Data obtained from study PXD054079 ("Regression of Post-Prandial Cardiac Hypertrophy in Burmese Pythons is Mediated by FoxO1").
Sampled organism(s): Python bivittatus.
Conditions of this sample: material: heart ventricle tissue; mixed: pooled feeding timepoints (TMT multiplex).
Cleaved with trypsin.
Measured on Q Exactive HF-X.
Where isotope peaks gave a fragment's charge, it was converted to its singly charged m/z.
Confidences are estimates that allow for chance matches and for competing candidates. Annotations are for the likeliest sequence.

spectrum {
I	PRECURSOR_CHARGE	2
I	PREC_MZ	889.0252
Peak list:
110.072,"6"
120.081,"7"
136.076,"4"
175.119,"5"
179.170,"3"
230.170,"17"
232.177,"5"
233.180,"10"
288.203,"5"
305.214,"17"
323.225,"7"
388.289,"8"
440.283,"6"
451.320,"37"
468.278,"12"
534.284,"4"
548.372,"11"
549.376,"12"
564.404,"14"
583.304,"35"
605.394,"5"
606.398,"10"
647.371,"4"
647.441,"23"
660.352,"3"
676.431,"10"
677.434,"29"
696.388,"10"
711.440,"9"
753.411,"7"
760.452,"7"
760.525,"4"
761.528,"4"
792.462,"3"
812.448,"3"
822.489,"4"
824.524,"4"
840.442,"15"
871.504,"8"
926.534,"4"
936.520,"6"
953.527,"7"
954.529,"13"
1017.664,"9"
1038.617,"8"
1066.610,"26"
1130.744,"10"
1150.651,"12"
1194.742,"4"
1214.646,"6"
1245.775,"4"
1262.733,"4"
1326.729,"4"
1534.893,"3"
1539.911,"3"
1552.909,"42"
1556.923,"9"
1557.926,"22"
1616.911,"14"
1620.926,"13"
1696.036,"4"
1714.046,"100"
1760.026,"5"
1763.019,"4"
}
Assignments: 451.32 = y1; 583.30 = b2; 1066.61 = b7; 647.44 = y3-CH4SO; 305.21 = tag ion; 840.44 = b5; 564.40 = y2; 468.28 = b1; 696.39 = b3; 1130.74 = y8-CH4SO; 711.44 = y3; 1017.66 = y7-CH4SO; 1038.62 = a7; 753.41 = b4; 953.53 = b6; 440.28 = a1; 1245.78 = y9-CH4SO; 1262.73 = b9-CH4SO; 1326.73 = b9; 136.08 = imm. Y; 760.53 = y4-CH4SO; 824.52 = y4; 1194.74 = y8; 812.45 = a5
Likeliest peptide: [TMTpro]-YDLGSLIM[Oxidation]LK[TMTpro] (99%)
Mods: a TMTpro tag on the N-terminus, oxidation on M8 and a TMTpro tag on K10
Elemental formula: C69[13C]14H139N13[15N]4O22S
Precursor error: +0.3 ppm
Bond coverage: 9 of 9
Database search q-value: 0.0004
Source protein: Nicotinate-nucleotide pyrophosphorylase [carboxylating] (QPRT, A0A9F2R0D3)
Location: 163-172
Precursor neutral mass: 1776.036 Da